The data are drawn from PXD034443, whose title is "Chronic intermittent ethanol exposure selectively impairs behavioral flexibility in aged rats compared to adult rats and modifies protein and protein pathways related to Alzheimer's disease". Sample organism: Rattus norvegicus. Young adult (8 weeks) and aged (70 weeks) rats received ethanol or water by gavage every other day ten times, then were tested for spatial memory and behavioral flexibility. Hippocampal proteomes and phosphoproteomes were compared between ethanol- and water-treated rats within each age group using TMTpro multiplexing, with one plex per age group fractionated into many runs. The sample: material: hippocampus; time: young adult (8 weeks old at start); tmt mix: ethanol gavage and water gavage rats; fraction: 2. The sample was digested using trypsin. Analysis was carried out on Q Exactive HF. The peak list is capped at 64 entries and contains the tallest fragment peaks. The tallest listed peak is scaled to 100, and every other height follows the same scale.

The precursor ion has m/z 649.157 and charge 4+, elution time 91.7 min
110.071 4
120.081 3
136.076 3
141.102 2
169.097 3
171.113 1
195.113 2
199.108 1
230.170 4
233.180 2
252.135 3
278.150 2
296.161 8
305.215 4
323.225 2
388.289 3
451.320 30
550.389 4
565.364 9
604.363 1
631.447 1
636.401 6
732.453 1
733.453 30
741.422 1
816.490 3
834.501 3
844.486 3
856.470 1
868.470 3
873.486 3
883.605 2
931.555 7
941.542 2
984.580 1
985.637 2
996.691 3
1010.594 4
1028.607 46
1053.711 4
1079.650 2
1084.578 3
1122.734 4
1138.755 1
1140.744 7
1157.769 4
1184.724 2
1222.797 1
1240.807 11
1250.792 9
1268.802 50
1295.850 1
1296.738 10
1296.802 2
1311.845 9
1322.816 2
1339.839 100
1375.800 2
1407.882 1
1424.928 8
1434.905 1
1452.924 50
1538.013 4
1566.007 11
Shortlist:
#1 [TMTpro]-RPLLVLGSQALLPPTPANK[TMTpro]: confident, 99%
Elemental formula: C107[13C]14H207N27[15N]4O30
Matched intensity: 85%
Cleavages seen: 14 of 18
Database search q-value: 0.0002
Protein match: 2-hydroxyacyl-CoA lyase 2 (Ilvbl, A6K931)
Position in protein: 325-343
Organism: Rattus norvegicus
Precursor neutral mass: 2592.599 Da
Identified fragments: int PA-CO (141.10); int PA (169.10); int LG (171.11); int PP (195.11); int PT (199.11); int PPT-H2O (278.15); int PPT (296.16); cleaved tag (305.22); y1 (451.32); y2 (565.36); y3 (636.40); y4 (733.45); y5-H2O (816.49); y5 (834.50); b5 (883.61); y6 (931.56); b6 (996.69); y7-H2O (1010.59); y7 (1028.61); b7 (1053.71); b8-H2O (1122.73); b8 (1140.74); a9 (1240.81); b9-H2O (1250.79); b9 (1268.80); a10 (1311.85); b10-NH3 (1322.82); b10 (1339.84); a11 (1424.93); b11-H2O (1434.91); b11 (1452.92); a12 (1538.01); b12 (1566.01)